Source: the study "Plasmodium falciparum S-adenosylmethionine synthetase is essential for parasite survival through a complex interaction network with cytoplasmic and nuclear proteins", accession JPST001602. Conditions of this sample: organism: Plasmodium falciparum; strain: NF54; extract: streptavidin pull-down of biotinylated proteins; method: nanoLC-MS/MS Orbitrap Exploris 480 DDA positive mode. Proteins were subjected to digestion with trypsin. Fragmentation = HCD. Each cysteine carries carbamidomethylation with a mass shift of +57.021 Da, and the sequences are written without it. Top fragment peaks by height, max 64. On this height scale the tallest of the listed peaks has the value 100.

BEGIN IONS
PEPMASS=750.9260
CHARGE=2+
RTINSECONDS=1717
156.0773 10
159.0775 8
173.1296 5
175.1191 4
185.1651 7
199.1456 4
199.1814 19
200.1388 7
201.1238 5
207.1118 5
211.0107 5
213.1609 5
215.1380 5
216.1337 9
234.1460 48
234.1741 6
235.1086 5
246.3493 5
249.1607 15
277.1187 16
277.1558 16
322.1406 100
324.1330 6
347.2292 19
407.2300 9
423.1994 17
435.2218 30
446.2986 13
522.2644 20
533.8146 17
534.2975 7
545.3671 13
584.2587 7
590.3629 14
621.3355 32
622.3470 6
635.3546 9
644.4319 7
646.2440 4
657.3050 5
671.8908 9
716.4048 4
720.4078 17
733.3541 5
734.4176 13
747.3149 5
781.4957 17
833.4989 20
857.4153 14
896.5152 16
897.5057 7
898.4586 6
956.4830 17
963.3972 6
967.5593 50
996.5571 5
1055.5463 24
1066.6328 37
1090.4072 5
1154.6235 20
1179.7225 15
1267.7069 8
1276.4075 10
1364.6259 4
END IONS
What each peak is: 159.0775: b2 | 173.1296: int IS-28 | 185.1651: int LV-28 | 199.1456: int VV | 201.1238: int IS | 207.1118: int AY-28 | 213.1609: int LV | 216.1337: y2-18 | 234.1460: y2 | 235.1086: int AY | 249.1607: int YL-28 | 277.1558: int YL | 322.1406: b3 | 324.1330: int ADH | 347.2292: y3 | 407.2300: a4 | 423.1994: int VADH | 435.2218: b4 | 446.2986: y4 | 533.8146: y10(2+) | 534.2975: b5 | 545.3671: y5 | 590.3629: y11(2+) | 644.4319: y6 | 671.8908: y12(2+) | 781.4957: y7 | 857.4153: b8 | 896.5152: y8 | 956.4830: b9 | 967.5593: y9 | 1055.5463: b10 | 1066.6328: y10 | 1154.6235: b11 | 1179.7225: y11 | 1267.7069: b12
Best match: SAYLVADHVVVISK
P(correct): 0.99
Modified residues: none | Molecular formula: C69H113N17O20 | Precursor error: +1.8 ppm | Explained intensity: 70% | Precursor neutral mass: 1499.837 Da | Stretches of unproven order: S1-A2, S13-K14